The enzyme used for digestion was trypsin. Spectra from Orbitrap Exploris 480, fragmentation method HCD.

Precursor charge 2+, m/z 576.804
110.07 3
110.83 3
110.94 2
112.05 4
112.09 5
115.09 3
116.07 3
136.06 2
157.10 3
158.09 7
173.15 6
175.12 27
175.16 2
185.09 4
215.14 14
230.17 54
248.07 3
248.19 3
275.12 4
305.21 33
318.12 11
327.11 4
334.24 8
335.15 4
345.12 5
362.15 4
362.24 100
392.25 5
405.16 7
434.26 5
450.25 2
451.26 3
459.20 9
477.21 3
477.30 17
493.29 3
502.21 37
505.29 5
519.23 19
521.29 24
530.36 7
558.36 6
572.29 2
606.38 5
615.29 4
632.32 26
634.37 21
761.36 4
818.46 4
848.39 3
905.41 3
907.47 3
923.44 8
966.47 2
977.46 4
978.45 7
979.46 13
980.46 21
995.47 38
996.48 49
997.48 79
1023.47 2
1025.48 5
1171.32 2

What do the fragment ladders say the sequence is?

With a charge of 2+, the precursor at m/z 576.804 amounts to 1151.593 Da as a neutral molecule.

y ions: C-terminus first, starting mass water plus a proton (19.018):
y1 175.12: +156.10 = R
y2 335.15: +160.03 = C(+57.02)
y4 519.23: +184.08 = tentatively P + S, order unknown
y5 632.32: +113.09 = L/I
y6 761.36: +129.04 = E
Final y -> MH+: 391.24 = S with the terminal +304.21

The b ions, taken from the N-terminus, build up from a proton (1.007):
b1 392.25: +391.24 = S with the terminal +304.21
b2 521.29: +129.04 = E
b3 634.37: +113.08 = L/I
b5 818.46: +184.09 = tentatively P + S, order unknown
Taking water and the last b ion from MH+ leaves 316.13 = tentatively C(+57.02) + R, order unknown

So far the sequence reads [+304.2071]-SEL<184.09>C[+57.0215]R, with masses in place of the unread parts. L = Leu or Ile.

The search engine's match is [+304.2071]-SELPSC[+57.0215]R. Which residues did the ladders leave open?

Gap 184.09 -> PS (184.085)
Peptide mass: 1151.593 Da (calculated).

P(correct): 99%
Fragment assignments: 112.09 = Imm-R-NH3, 158.09 = y1-NH3, 175.12 = y1, 305.21 = tag ion, 318.12 = y2-NH3, 327.11 = PSC[+57.0215]-H2O internal, 335.15 = y2, 345.12 = PSC[+57.0215] internal, 392.25 = b1, 405.16 = y3-NH3, 493.29 = a2, 502.21 = y4-NH3, 519.23 = y4, 521.29 = b2, 606.38 = a3, 615.29 = y5-NH3, 632.32 = y5, 634.37 = b3, 761.36 = y6, 818.46 = b5